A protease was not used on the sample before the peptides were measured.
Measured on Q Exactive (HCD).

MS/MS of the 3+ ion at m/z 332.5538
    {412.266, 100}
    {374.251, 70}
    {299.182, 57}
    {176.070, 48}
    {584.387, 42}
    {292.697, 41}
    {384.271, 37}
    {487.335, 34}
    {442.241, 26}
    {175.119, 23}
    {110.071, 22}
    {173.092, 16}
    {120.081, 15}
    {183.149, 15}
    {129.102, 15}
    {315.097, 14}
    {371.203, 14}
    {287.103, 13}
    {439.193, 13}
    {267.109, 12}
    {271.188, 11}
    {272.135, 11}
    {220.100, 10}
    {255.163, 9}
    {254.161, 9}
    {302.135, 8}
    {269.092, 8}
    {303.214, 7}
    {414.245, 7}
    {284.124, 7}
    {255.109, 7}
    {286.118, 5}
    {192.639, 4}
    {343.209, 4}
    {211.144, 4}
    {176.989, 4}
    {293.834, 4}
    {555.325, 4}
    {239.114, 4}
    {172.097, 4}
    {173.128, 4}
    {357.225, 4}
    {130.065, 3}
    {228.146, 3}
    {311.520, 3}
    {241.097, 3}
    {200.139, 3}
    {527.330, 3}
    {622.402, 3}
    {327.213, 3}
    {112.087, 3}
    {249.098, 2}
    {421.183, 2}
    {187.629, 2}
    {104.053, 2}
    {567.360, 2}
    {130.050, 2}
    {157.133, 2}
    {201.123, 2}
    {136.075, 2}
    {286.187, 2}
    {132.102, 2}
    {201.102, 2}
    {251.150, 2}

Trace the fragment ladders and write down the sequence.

Precursor m/z = 332.5538, charge = 3+, neutral mass = 994.640 Da.

In the y series, reading runs from the C-terminus and begins at water plus a proton (19.018):
y1 175.119: +156.101 = R
y2 303.214: +128.095 = K
y3 374.251: +71.037 = A
y4 487.335: +113.084 = L/I
y5 584.387: +97.052 = P
Step from the final y ion to the whole peptide (MH+): 411.26 = a stretch of undetermined residues

b-ion ladder, read starting at the N-terminus, from a single proton (1.007):
b2 228.146: +227.139 = a gap that fits A + R, or L/I + N, or Q + V (order open)
b3 299.182: +71.036 = A
b4 412.266: +113.084 = L/I
b6 622.402: +210.136 = a gap that fits L/I + P (order open)
Last b ion to MH+ minus water: 355.23 = a stretch of undetermined residues

Putting the steps together: [gap 227.139]ALPLAKR. This is not a full sequence. Leu and Ile weigh the same, so both are written L.

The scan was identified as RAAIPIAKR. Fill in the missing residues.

The gap of 227.139 is RA, calculated 227.138.
Total: 994.640 Da calculated, 994.640 Da from the precursor.

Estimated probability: 99%
What each peak is:
ion	m/z
immonium R-NH3	112.087
y1	175.119
int. IP-CO	183.149
y3²⁺	187.629
int. AK	200.139
int. IP	211.144
b2	228.146
b5²⁺	255.163
a3	271.188
y2-NH3	286.187
y5²⁺	292.697
b3	299.182
y2	303.214
y3-NH3	357.225
y3	374.251
a4	384.271
b4	412.266
y4	487.335
y5-NH3	567.360
y5	584.387
b6	622.402